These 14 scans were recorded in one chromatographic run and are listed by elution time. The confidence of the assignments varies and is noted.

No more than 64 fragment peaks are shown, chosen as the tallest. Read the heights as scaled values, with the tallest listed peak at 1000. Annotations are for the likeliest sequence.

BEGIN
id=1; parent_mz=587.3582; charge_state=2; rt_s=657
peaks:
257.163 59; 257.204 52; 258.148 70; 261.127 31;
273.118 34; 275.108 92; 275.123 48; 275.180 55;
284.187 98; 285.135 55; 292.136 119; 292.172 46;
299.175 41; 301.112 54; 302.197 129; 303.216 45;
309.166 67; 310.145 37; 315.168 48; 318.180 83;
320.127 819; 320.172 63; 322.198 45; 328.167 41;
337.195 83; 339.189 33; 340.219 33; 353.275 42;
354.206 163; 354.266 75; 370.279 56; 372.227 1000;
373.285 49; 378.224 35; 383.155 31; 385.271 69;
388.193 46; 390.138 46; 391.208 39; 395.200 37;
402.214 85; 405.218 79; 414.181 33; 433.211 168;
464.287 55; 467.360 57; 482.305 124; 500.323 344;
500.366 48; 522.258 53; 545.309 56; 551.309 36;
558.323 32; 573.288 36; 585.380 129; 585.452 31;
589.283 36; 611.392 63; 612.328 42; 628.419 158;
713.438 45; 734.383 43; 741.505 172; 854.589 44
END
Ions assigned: y3 = 372.227, b3 = 320.127, y4 = 500.323, y6 = 741.505, b4 = 433.211, y5 = 628.419, a4 = 405.218, y2-NH3 = 258.148, y5-NH3 = 611.392, y2-H2O = 257.163, y7 = 854.589
Top candidate: DGFIIKKPQK, probability 0.99
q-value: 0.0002

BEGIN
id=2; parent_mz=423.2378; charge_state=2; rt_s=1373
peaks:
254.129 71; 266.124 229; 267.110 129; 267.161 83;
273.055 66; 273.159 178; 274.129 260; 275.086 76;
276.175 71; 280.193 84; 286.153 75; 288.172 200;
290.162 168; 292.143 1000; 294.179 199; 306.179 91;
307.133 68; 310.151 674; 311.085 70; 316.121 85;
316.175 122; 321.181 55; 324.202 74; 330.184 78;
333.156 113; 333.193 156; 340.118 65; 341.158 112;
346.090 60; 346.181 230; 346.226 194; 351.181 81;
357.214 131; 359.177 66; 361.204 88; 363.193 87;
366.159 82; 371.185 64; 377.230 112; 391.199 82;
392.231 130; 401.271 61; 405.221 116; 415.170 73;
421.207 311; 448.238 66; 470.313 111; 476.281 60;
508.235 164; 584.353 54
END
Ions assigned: no ion series assigned
Top candidate: unassigned

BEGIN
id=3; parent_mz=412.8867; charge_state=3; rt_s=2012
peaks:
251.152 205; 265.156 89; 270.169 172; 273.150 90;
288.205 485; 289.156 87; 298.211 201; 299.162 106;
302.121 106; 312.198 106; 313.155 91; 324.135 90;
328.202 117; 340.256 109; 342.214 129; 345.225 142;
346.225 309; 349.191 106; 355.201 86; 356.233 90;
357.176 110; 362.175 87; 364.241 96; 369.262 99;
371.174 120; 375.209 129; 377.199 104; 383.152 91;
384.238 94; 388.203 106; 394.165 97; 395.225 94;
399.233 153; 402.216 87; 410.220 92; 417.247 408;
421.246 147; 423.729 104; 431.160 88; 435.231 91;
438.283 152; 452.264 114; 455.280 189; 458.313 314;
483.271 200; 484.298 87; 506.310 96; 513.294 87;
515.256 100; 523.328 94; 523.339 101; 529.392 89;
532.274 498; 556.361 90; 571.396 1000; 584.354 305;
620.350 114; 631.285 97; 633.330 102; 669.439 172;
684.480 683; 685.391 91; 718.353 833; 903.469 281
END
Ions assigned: y5 = 718.353, y4 = 532.274, y2 = 288.205, y3 = 417.247, y7 = 903.469, y3-H2O = 399.233, y6++ = 423.729, WDE internal = 431.160
Top candidate: LGYGKWDELR, probability 0.98
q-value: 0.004

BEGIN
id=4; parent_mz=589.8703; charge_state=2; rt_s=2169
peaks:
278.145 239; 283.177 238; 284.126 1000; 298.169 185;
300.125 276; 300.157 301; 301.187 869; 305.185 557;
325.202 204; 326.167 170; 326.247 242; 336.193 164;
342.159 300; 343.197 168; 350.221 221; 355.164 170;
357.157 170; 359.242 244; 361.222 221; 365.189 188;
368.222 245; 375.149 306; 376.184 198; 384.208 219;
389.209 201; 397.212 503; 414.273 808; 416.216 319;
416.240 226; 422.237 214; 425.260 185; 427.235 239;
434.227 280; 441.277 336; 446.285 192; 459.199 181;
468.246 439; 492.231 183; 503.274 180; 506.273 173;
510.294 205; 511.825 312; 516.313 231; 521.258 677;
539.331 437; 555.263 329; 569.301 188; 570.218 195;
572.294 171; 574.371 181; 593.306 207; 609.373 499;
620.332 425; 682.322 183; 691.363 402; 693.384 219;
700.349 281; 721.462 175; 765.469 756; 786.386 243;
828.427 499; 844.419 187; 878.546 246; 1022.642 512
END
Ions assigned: y3 = 301.187, y4 = 414.273, b7 = 765.469, y9 = 1022.642, y9++ = 511.825, b8 = 878.546, y3-H2O = 283.177
Top candidate: GVPLRIEIGPK, probability 0.90
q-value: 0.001

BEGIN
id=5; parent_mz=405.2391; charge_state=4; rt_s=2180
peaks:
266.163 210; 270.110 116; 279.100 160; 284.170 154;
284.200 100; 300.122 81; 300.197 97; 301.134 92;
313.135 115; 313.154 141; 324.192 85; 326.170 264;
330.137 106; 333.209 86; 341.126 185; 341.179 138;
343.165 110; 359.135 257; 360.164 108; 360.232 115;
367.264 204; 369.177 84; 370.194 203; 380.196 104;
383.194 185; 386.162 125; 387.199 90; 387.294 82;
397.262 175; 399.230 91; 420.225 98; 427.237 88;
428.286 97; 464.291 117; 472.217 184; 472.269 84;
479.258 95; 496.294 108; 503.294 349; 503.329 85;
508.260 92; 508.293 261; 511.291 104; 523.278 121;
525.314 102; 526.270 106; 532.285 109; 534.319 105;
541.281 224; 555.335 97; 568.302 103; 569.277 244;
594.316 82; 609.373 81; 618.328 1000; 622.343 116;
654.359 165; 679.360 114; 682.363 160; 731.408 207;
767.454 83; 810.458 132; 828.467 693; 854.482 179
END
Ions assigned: no ion series assigned
Top candidate: no peptide assigned

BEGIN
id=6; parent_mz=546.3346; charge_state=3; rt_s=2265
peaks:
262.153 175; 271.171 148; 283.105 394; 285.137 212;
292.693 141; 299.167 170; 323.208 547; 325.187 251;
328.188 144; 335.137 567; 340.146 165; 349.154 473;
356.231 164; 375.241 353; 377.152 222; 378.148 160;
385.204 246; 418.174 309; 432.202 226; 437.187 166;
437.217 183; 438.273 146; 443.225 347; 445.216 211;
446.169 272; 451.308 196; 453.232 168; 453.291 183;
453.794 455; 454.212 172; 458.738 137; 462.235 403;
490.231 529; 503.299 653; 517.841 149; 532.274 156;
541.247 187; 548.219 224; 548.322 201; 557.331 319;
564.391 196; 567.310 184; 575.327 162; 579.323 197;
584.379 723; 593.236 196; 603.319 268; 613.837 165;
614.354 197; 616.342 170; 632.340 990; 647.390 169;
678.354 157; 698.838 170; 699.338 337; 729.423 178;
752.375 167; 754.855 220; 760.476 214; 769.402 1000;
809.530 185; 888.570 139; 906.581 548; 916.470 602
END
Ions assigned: y5 = 584.379, y8 = 906.581, b5 = 490.231, a4 = 349.154, y8++ = 453.794, a5 = 462.235, b6 = 603.319, b4 = 377.152, y7 = 809.530, y9++ = 517.841, y5++ = 292.693
Top candidate: GGDFLLKPPKPQVIK, probability 0.90
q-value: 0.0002

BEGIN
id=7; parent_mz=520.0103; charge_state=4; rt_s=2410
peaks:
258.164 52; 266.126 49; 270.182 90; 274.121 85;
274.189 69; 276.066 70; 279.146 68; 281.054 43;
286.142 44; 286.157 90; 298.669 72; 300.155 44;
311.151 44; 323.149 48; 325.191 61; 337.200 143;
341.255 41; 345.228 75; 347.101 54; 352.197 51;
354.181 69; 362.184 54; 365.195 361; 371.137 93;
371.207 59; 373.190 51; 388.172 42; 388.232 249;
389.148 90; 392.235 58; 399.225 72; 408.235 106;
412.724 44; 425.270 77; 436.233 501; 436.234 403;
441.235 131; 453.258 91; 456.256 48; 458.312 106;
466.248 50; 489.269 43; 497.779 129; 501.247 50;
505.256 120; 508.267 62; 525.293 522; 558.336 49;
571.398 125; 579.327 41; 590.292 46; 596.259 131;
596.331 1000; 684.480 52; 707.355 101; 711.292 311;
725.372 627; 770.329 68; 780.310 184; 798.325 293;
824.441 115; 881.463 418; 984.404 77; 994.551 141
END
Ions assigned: y5 = 596.331, y6 = 725.372, y4 = 525.293, b5 = 436.233, y8 = 881.463, b4 = 365.195, b7 = 711.292, b8 = 798.325, y3 = 388.232, b8-H2O = 780.310, a4 = 337.200, y9 = 994.551, y8++ = 441.235, b6 = 596.259, y9++ = 497.779, y7 = 824.441, a5 = 408.235, y6-H2O = 707.355, DSW-H2O internal = 371.137, WV internal = 286.157, DSW internal = 389.148, VLG internal = 270.182, SW internal = 274.121, b9 = 984.404, y5++ = 298.669, LGVE internal = 399.225, C[Carbamidomethyl]D internal = 276.066, y6-H2O++ = 354.181, y2 = 274.189, a8 = 770.329, y4-NH3 = 508.267, y3-NH3 = 371.207, AC[Carbamidomethyl]D internal = 347.101, SWV internal = 373.190, b3 = 266.126, AHN internal = 323.149, VEA internal = 300.155, GVE internal = 286.142, y7++ = 412.724, y9-NH3++ = 489.269
Top candidate: HAGVAC[Carbamidomethyl]DSWVLGVEAHNVR, probability 0.99
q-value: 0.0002

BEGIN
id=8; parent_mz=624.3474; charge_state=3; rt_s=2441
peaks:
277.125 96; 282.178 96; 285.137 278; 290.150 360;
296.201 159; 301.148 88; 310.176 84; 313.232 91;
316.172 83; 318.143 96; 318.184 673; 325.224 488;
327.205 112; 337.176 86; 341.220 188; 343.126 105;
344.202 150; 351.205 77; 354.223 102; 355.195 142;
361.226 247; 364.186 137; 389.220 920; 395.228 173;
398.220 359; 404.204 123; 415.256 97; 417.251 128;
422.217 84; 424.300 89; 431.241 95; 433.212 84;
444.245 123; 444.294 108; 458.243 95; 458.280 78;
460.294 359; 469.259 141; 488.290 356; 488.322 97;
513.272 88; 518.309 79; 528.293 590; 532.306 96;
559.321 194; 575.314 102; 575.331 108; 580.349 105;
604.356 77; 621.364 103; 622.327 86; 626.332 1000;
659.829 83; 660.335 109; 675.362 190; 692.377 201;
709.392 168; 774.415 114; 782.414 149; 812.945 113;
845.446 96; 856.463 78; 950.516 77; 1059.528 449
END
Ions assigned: b4 = 389.220, b3 = 318.184, y5 = 528.293, PVK internal = 325.224, y10 = 1059.528, FAA internal = 290.150, a5 = 460.294, b5 = 488.290, a4 = 361.226, y13++ = 692.377, y6 = 675.362, VPV internal = 296.201, y16++ = 812.945, PVKPSA internal = 580.349, y4 = 431.241
Top candidate: VFAAVPVKPSAEFPNAAR, probability 0.90
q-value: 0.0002

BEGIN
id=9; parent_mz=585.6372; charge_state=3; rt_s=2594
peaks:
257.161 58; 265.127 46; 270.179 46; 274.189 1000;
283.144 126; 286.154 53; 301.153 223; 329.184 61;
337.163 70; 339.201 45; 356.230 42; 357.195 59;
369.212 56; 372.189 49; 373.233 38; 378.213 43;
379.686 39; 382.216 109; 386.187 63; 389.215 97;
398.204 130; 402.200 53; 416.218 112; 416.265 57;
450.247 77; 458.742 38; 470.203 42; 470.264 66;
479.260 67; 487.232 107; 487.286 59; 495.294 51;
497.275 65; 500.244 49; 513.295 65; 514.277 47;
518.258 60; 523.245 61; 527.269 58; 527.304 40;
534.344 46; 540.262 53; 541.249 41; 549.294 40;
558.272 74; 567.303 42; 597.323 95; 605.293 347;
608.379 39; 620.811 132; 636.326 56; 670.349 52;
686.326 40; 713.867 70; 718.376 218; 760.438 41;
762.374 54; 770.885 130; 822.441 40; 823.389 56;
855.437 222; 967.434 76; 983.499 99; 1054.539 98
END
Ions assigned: y2 = 274.189, y5 = 605.293, NSV internal = 301.153, y7 = 855.437, y6 = 718.376, y10++ = 620.811, b4-H2O = 398.204, y13++ = 770.885, NSV-H2O internal = 283.144, b4 = 416.218, NSVW internal = 487.232, y8 = 983.499, y9 = 1054.539, y3 = 389.215, AQHL internal = 450.247, AQH internal = 337.163, y12++ = 713.867, b5-H2O = 497.275, WAQ internal = 386.187, b3 = 329.184, WAQH internal = 523.245, y4 = 518.258, VWA internal = 357.195, y2-NH3 = 257.161, y13-NH3++ = 762.374, y11++ = 670.349, y4-H2O = 500.244, y3-NH3 = 372.189
Top candidate: TLNSVWAQHLSEDVR, probability 0.99
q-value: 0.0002

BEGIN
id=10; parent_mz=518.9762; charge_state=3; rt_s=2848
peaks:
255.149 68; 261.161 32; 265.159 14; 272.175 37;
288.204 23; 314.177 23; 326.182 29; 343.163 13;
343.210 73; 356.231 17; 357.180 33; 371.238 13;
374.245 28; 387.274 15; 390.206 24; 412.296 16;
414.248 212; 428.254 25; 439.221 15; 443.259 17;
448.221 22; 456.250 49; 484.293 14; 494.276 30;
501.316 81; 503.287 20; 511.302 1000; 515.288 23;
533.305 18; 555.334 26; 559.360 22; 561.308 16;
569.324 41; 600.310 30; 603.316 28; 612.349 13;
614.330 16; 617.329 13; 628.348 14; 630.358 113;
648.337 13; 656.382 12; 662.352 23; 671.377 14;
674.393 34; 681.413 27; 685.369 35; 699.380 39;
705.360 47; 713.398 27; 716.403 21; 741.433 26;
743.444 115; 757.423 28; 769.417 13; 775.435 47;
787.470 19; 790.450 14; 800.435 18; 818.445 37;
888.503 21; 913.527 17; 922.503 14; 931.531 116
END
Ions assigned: y5 = 511.302, y4 = 414.248, b9 = 931.531, y3 = 343.210, y2-NH3 = 255.149, y2 = 272.175, b6 = 674.393, y5-NH3 = 494.276, y3-NH3 = 326.182, y7 = 681.413, GKFD internal = 448.221, b5 = 559.360, b7 = 787.470, b9-H2O = 913.527, b4 = 412.296, b6-H2O = 656.382
Top candidate: LLGKFDLSGIPAAPR, probability 0.99
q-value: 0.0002

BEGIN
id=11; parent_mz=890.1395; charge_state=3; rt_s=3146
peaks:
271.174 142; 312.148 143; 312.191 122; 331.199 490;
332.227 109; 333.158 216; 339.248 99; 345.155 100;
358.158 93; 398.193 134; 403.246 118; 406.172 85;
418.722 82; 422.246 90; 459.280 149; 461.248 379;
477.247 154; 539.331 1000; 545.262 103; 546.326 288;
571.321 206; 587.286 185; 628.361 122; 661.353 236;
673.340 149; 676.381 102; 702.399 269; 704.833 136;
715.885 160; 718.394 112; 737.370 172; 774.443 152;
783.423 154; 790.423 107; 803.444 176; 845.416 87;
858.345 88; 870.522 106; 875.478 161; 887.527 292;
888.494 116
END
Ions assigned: y3 = 331.199, b4 = 461.248, y8 = 887.527, y5 = 546.326, y6 = 661.353, b3 = 333.158, b6 = 737.370, y7 = 774.443, b13-NH3++ = 704.833
Top candidate: AFNKFENTSDALSAATLLIDSKPSK, probability 0.90
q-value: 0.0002

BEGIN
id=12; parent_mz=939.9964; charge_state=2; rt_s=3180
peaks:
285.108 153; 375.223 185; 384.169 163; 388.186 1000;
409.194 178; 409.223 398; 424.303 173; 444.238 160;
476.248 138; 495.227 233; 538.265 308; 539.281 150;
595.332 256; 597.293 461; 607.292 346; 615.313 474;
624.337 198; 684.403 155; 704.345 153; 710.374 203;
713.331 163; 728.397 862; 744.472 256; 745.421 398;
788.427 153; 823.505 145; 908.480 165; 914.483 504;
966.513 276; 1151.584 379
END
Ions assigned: b4 = 388.186, b7 = 728.397, b8 = 914.483, b6 = 615.313, b6-H2O = 597.293, y3 = 409.223, y10 = 1151.584, y4 = 538.265, y11-NH3++ = 624.337, y8 = 908.480
Top candidate: SKGDNLLWGGSLIEYAR, probability 0.90
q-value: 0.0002

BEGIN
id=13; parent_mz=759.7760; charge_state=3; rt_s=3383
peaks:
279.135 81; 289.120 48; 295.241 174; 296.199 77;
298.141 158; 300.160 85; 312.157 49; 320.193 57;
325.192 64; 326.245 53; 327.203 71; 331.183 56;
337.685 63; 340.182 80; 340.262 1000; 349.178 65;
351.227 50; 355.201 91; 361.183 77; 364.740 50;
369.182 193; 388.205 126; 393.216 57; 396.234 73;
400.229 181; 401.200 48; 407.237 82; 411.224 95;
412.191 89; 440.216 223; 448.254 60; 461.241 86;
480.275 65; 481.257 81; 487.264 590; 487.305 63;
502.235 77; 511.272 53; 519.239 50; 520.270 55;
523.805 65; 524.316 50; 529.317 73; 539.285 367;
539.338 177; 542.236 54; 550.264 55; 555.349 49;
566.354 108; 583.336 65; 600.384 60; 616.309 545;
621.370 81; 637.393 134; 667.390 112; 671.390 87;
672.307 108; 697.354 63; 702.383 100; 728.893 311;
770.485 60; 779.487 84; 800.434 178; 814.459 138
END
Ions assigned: b3 = 340.262, y5 = 487.264, y6 = 616.309, PEAAAV internal = 539.285, PEAAA internal = 440.216, PEAA internal = 369.182, y4 = 400.229, y8 = 800.434, PEA internal = 298.141, b6 = 637.393, b5 = 566.354, IPEA internal = 411.224, y9-H2O++ = 448.254
Top candidate: IIIPEAAAVKFPNLALESPAGR, probability 0.90
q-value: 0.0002

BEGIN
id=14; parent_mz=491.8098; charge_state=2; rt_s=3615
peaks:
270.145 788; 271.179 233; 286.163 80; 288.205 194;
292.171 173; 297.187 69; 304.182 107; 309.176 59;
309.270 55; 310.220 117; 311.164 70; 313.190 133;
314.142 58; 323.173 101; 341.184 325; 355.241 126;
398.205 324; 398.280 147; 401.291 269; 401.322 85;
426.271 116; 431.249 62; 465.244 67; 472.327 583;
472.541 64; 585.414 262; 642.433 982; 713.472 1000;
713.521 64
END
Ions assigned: y7 = 713.472, y6 = 642.433, b3 = 270.145, b4 = 341.184, a4 = 313.190, b4-H2O = 323.173
Top candidate: ATPAKKAPAK, probability 0.55

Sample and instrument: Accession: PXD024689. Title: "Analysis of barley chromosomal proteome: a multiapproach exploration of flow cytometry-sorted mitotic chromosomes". In terms of species, the sample is from Hordeum vulgare. Formaldehyde-fixed flow-sorted chromosomes were decrosslinked by heat, DNA digested by nuclease, proteins digested with trypsin in-gel or in-solution, peptides fractionated by SCX or reversed-phase microgradient, then nanoLC-MS/MS on a maXis UHR-Q-TOF, top-5 data-dependent CID. Sample details: strain: Morex. Proteolysis: trypsin. The measurements were made on maXis.